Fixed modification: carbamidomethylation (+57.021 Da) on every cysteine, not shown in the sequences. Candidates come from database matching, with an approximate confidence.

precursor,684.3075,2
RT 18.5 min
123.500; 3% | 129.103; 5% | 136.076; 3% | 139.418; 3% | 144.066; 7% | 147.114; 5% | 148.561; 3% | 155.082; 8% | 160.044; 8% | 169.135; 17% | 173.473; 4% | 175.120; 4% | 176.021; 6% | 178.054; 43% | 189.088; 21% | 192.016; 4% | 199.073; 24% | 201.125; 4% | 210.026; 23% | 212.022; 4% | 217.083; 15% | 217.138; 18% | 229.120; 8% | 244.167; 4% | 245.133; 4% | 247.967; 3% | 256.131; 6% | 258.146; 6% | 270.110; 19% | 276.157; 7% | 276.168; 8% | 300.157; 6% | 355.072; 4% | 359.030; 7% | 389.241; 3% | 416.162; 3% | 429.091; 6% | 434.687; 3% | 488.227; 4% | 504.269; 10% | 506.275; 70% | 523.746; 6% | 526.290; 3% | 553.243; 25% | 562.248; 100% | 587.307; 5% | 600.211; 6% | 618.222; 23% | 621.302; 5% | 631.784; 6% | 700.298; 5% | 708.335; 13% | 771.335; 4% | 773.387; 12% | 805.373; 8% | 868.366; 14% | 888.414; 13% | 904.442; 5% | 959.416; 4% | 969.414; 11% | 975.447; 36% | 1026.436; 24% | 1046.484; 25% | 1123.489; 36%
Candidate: LMPGTCSDPAYR
Assignment confidence: 0.99
PTMs: only the fixed ones | Mass error: -0.4 ppm | Explained intensity: 46% | Backbone bonds with an ion: 8 of 11 | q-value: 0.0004 | From protein: Formate--tetrahydrofolate ligase (ftsH, Q1PUK7) | Position in protein: 561-572 | Order not shown by the fragments: L1-M2, P9-Y11
Explained peaks:
| m/z | ion |
|---|---|
| 136.076 | imm(Y) |
| 155.082 | int(PG) |
| 175.120 | y1 |
| 217.138 | a2 |
| 245.133 | b2 |
| 256.131 | int(PGT) |
| 416.162 | int(PGTC) |
| 434.687 | y7++ |
| 506.275 | y4 |
| 553.243 | y10-H2O++ |
| 562.248 | y10++ |
| 618.222 | int(PGTCSD) |
| 621.302 | y5 |
| 708.335 | y6 |
| 868.366 | y7 |
| 969.414 | y8 |
| 1026.436 | y9 |
| 1123.489 | y10 |

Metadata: Organism: Candidatus Kuenenia stuttgartensis. Conditions of this sample: run type: fraction series; strain: CSTR1; material: cell extract; extract: size exclusion fraction F18 (0.5 mL); fraction: F18. The proteins had been digested by trypsin. How were the spectra acquired? On Orbitrap Fusion, using HCD.